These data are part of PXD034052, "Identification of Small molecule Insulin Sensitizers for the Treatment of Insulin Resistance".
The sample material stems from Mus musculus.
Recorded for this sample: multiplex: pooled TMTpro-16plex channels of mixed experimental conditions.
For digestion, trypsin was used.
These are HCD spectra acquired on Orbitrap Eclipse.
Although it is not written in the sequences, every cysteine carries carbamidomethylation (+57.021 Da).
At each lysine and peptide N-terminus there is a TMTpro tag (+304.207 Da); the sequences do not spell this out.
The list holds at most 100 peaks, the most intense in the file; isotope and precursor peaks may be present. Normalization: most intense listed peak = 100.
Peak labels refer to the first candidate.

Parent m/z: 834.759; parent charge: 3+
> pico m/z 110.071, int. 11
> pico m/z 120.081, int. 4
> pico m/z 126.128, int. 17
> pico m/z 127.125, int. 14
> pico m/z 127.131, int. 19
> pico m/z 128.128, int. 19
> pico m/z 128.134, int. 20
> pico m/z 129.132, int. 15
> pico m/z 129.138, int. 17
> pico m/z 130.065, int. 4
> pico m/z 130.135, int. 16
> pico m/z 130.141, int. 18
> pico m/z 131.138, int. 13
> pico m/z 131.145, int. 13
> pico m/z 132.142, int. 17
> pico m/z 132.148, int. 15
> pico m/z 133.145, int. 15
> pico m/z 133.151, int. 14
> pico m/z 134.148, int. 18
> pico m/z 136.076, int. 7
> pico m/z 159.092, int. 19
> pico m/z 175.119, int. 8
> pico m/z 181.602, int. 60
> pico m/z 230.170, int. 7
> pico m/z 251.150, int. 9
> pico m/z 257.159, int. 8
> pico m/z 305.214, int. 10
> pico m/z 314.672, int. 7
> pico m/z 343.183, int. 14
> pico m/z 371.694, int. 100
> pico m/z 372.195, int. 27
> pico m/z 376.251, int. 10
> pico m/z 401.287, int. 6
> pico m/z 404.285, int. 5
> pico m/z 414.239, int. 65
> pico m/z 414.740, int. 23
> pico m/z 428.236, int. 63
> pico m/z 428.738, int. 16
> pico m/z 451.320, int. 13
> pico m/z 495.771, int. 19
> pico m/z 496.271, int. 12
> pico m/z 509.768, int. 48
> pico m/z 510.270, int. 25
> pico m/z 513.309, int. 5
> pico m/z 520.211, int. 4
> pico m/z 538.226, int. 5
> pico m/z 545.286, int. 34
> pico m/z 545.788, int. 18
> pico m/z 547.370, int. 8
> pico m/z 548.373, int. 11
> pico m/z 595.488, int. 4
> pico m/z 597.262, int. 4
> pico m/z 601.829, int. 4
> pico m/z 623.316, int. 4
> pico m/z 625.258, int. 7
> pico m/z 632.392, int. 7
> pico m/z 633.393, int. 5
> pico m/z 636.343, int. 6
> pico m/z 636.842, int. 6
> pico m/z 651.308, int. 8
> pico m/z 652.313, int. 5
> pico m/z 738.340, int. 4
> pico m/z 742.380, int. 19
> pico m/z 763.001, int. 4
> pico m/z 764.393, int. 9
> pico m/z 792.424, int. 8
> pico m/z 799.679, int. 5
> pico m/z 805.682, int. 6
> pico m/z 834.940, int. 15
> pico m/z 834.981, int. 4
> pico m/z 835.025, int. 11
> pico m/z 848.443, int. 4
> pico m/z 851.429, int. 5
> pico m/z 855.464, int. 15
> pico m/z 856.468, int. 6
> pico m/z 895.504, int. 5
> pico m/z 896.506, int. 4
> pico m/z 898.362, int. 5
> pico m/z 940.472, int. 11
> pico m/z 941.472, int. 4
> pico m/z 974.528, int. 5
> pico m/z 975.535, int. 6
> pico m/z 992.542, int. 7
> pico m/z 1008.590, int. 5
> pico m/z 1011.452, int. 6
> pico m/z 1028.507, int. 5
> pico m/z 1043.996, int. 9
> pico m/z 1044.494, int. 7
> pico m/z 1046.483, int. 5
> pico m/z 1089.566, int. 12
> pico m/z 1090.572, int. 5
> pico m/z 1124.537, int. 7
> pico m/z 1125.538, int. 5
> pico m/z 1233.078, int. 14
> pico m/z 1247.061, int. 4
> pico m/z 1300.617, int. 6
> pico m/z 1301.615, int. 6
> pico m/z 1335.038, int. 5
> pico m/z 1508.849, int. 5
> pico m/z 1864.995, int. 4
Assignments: 110.071 is imm H | 126.128 is reporter | 127.125 is reporter | 127.131 is reporter | 128.128 is reporter | 128.134 is reporter | 129.132 is reporter | 129.138 is reporter | 130.135 is reporter | 130.141 is reporter | 131.138 is reporter | 131.145 is reporter | 132.142 is reporter | 132.148 is reporter | 133.145 is reporter | 133.151 is reporter | 134.148 is reporter | 136.076 is imm Y | 159.092 is imm W | 251.150 is int HL | 257.159 is b2^2+ | 305.214 is cleaved tag | 314.672 is b3^2+ | 343.183 is b4^2+ | 371.694 is b5^2+ | 372.195 is b5^2+ isotope | 376.251 is b1 | 428.236 is b6^2+ | 428.738 is b6^2+ isotope | 509.768 is b7^2+ | 510.270 is b7^2+ isotope | 513.309 is b2 | 538.226 is int PDSTH | 545.286 is b8^2+ | 545.788 is b8^2+ isotope | 601.829 is b9^2+ | 636.343 is b10-18^2+ | 636.842 is b10-18^2+ isotope | 651.308 is int PDSTHL | 652.313 is int PDSTHL isotope | 742.380 is b5 | 855.464 is b6 | 856.468 is b6 isotope | 940.472 is y9 | 941.472 is y9 isotope | 1089.566 is b8 | 1090.572 is b8 isotope | 1300.617 is y12 | 1301.615 is y12 isotope
Peptide call: AHDGGIYAISWSPDSTHLLSA, near certain, 99%
Chemical formula: C106[13C]7H169N27[15N]2O35
Calculated monoisotopic mass: 2501.2511 Da
Share of listed intensity explained: 63%
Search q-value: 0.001
Protein: WD repeat-containing protein 1 (Wdr1, O88342)
Location: 232-252
Measured neutral mass: 2501.255 Da